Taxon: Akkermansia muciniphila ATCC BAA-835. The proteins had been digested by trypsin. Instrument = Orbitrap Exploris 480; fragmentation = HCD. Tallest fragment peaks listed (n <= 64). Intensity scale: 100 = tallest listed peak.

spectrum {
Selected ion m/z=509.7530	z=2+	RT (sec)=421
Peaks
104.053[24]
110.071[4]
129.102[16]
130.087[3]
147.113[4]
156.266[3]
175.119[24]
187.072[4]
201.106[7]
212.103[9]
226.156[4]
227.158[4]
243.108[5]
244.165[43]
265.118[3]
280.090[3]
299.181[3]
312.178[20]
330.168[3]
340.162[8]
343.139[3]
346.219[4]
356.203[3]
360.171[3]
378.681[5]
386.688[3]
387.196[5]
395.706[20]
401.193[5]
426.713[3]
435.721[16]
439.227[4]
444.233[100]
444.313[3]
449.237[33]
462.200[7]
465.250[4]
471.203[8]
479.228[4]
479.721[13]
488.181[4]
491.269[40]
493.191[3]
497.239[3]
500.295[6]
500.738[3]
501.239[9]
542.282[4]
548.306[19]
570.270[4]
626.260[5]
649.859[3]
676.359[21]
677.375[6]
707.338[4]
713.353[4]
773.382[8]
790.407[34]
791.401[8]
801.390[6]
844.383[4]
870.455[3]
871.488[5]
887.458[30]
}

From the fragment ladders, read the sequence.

The precursor, m/z 509.7530 with charge state 2+, has neutral mass 1017.491 Da.

y ions read from the C-terminal end; the starting point is water plus a proton (19.018):
y1 175.119: +156.101 = R
y2 312.178: +137.059 = H
y3 449.237: +137.059 = H
y4 548.306: +99.069 = V
y5 676.359: +128.053 = Q
y6 790.407: +114.048 = N
y7 887.458: +97.051 = P
Last y ion to MH+: 131.04 = M

Series: b; read from: N-terminus; start: a proton (1.007):
b? 471.203: +470.196 = a stretch of undetermined residues
b? 570.270: +99.067 = V
b? 844.383: +274.113 = perhaps H + H
Going from the last b ion to the whole peptide (MH+ minus water): 156.11 = R

The peptide assignment is MPNQVHHR, for which the calculated mass is 1017.493 Da.

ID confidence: firm
Fragment matches: 104.053 is immonium M; 110.071 is immonium H; 175.119 is y1; 201.106 is a2; 212.103 is PN internal; 243.108 is NQ internal; 312.178 is y2; 330.168 is y5-NH3²⁺; 340.162 is PNQ internal; 387.196 is y6-NH3²⁺; 395.706 is y6²⁺; 435.721 is y7-NH3²⁺; 439.227 is PNQV internal; 444.233 is y7²⁺; 449.237 is y3; 471.203 is b4; 501.239 is prec-NH3²⁺; 548.306 is y4; 570.270 is b5; 676.359 is y5; 713.353 is PNQVHH internal; 773.382 is y6-NH3; 790.407 is y6; 844.383 is b7; 887.458 is y7